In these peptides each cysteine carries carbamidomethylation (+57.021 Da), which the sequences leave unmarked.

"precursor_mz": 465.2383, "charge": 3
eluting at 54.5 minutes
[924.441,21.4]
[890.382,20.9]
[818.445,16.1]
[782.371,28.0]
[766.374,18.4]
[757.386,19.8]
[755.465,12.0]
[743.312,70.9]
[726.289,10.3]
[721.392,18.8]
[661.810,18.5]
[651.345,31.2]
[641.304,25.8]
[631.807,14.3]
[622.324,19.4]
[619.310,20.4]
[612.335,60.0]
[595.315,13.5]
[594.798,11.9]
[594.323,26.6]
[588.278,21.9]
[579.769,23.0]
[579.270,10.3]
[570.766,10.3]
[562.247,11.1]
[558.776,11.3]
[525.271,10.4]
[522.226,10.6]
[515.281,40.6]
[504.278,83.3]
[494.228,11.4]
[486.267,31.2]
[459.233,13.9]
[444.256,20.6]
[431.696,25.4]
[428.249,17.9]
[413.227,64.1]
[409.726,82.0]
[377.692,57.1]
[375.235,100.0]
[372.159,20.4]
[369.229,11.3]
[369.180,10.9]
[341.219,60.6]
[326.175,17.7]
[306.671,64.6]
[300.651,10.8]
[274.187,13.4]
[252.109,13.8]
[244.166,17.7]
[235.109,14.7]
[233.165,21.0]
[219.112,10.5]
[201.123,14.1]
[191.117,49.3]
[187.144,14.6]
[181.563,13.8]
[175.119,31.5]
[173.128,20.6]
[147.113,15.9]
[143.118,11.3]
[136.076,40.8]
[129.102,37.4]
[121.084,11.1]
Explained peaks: 147.113 y1 +K | 244.166 y2 +P | 341.219 y3 +P | 428.249 y4 +S | 515.281 y5 +S | 612.335 y6 +P | 306.671 y6(2+) | 504.278 b4 | 619.310 b5 +D | 782.371 b6 +Y | 129.102 y1-18 | 594.323 y6-18 | 757.386 y7-18 | 494.228 y9-18(2+) | 631.807 y11-18(2+) | 486.267 b4-18 | 233.165 a2 | 459.233 p-18(3+) | 136.076 Imm-Y
Peptide candidates: {"LFKDDYPSSPPK": "99%"}
PTMs: none; Precursor mass error: +0.4 ppm; Share of listed intensity explained: 37%; Protein match: SUMO-conjugating enzyme UBC9 (Ube2i, P63280); Position in protein: 63-74; Protein's organism: Mus musculus; Observed mass: 1392.693 Da; Cleavage: one end was not made by the enzyme; Residues the ladder does not order: L1-D4

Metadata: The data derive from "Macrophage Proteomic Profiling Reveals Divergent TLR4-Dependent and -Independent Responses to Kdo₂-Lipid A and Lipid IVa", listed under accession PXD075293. Organism: Mus musculus. The protein sample was treated with trypsin for digestion. Spectra were recorded on LTQ Orbitrap Elite using HCD fragmentation.